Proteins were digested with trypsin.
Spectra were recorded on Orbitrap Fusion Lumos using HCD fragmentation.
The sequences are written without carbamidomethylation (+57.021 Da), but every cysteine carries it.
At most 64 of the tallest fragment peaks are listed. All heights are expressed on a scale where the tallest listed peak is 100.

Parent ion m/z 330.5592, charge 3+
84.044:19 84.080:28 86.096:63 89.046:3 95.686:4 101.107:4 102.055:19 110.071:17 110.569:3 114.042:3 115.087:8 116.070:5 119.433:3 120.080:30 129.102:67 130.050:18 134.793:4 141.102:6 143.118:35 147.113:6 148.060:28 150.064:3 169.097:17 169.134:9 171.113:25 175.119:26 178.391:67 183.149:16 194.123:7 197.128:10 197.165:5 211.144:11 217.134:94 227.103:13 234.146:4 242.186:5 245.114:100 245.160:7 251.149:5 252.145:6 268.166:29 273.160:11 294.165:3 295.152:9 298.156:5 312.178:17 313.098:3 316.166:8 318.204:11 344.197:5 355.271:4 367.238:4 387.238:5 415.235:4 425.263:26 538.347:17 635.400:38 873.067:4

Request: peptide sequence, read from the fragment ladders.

Neutral mass 988.656 Da (precursor m/z 330.5592, 3+).

y-ion ladder, read starting at the C-terminus, from H2O plus a proton (19.018):
y1 175.119: +156.101 = R
y2 312.178: +137.059 = H
y3 425.263: +113.085 = L/I
y4 538.347: +113.084 = L/I
y5 635.400: +97.053 = P
Whole peptide (MH+) minus the last y ion: 354.26 = a gap, left open

The b ladder begins at 1.007 (a proton) and is read from the N-terminus:
b2 242.186: +241.179 = a gap that could be K + L/I
b3 355.271: +113.085 = L/I

These singly charged ions give only part of the sequence: [gap 241.179]LPLLHR. Any L could be I.

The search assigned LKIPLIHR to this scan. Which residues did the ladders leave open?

LK weighs 241.179, for the gap of 241.179.
Calculated mass 988.655 Da; observed 988.656 Da.

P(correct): 98%
Matched peaks: 175.12: y1+; 312.18: y2+; 425.26: y3+; 538.35: y4+; 635.40: y5+; 318.20: y5++; 242.19: b2+; 355.27: b3+; 294.17: y2-H2O+; 295.15: y2-NH3+; 169.13: b3-H2O++; 84.08: immonium K-NH3; 86.10: immonium L/I; 101.11: immonium K; 110.07: immonium H